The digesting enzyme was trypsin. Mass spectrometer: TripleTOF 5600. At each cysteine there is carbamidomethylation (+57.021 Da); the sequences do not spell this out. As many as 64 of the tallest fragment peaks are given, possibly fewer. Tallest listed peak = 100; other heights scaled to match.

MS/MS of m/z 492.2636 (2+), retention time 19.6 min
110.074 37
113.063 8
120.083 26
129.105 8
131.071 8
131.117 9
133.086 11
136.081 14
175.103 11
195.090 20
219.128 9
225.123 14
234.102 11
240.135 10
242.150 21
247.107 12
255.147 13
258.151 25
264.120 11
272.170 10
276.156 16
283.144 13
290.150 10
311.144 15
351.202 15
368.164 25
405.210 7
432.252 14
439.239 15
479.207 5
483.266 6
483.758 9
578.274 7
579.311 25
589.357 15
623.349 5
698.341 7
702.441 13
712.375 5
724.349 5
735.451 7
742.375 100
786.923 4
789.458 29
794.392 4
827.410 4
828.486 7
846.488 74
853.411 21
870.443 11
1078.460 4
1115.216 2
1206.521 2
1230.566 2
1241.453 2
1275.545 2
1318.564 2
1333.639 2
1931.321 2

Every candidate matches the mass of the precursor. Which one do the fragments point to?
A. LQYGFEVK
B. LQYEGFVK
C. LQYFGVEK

C, sequence LQYFGVEK. Matched b and y ions per candidate: 5 for A, 5 for B and 7 for C.

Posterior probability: 99%
Fragment matches:
m/z 276.16: y2 +EK
m/z 432.25: y4 +GV
m/z 579.31: y5 +F
m/z 742.38: y6 +Y
m/z 870.44: y7 +Q
m/z 242.15: b2 +LQ
m/z 405.21: b3 +Y
m/z 853.41: y7-NH3
m/z 225.12: b2-NH3
m/z 483.27: p-H2O++
m/z 483.76: p-NH3++
m/z 120.08: immonium F